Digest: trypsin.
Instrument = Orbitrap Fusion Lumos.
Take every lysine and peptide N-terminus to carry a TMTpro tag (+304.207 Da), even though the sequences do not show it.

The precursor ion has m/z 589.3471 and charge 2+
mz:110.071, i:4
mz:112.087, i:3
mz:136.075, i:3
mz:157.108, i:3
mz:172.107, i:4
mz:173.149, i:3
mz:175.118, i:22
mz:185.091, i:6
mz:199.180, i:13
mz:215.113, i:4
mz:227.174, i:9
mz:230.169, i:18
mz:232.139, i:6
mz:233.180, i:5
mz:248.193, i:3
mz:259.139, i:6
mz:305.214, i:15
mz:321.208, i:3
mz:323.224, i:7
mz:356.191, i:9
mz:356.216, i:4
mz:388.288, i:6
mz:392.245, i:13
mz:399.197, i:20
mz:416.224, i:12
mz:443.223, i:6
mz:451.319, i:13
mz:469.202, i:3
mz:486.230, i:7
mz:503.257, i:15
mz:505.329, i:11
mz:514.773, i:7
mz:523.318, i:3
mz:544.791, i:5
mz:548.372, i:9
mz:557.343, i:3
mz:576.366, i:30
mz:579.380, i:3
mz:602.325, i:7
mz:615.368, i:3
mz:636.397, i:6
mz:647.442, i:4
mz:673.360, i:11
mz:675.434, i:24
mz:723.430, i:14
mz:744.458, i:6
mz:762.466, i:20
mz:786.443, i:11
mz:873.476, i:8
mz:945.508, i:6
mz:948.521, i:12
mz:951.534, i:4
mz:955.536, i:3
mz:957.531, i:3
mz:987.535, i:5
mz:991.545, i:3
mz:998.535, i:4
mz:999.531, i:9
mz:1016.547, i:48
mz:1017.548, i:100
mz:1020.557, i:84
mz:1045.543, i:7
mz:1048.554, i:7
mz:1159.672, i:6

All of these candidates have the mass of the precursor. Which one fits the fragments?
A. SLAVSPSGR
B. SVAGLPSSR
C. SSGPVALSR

Answer: A
Matched fragment ions of the b and y series: 12 for A, 3 for B and 3 for C.

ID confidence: almost certain
Fragment matches: 175.118 = y1, 232.139 = y2, 416.224 = y4, 503.257 = y5, 602.325 = y6, 673.360 = y7, 786.443 = y8, 392.245 = b1, 505.329 = b2, 576.366 = b3, 675.434 = b4, 762.466 = b5, 157.108 = y1-H2O, 215.113 = y2-NH3, 399.197 = y4-NH3, 486.230 = y5-NH3, 744.458 = b5-H2O, 548.372 = a3, 647.442 = a4, 112.087 = immonium R-NH3, 305.214 = tag ion